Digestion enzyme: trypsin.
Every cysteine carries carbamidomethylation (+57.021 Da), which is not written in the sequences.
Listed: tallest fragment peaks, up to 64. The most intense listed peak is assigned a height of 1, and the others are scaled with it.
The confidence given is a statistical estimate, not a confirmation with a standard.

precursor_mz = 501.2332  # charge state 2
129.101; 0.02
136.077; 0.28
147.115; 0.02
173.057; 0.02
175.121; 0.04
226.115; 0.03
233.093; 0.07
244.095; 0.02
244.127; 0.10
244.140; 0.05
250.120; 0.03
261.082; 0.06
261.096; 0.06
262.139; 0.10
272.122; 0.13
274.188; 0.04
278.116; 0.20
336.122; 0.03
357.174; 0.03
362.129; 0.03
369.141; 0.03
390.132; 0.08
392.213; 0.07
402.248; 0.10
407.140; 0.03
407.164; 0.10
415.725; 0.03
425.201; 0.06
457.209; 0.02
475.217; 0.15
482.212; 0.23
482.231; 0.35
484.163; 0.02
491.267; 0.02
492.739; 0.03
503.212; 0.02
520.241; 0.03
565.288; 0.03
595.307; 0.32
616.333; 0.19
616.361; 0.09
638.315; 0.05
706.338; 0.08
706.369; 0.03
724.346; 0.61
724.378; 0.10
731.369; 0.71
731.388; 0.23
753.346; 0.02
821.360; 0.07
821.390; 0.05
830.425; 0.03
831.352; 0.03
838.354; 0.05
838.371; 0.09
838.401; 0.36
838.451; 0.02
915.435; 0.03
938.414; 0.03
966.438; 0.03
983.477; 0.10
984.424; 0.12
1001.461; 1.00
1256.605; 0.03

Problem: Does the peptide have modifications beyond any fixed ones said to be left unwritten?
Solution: Negative.

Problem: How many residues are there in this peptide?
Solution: It has 8 residues.

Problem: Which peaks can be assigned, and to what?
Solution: 147.115: y1 +K, 262.139: y2 +D, 425.201: y3 +Y, 482.231: y4 +G, 595.307: y5 +L, 724.346: y6 +E, 838.401: y7 +N, 278.116: b2 +YN, 407.164: b3 +E, 520.241: b4 +L, 244.127: y2-H2O, 706.338: y6-H2O, 821.360: y7-NH3, 261.082: b2-NH3, 390.132: b3-NH3, 503.212: b4-NH3, 250.120: a2, 1001.461: parent, 336.122: int(GYD), 136.077: Y immonium

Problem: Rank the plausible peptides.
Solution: {"YNELGYDK": "99%"}

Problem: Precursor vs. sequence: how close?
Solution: Theory gives m/z 501.2324; the error is then +1.7 ppm.

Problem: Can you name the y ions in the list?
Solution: y1, y2, y3, y4, y5, y6 and y7.

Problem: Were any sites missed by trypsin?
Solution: Missed cleavages: none.

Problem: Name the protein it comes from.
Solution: Myoferlin (D915_000973, A0A4E0RXP6), residues 970 to 977.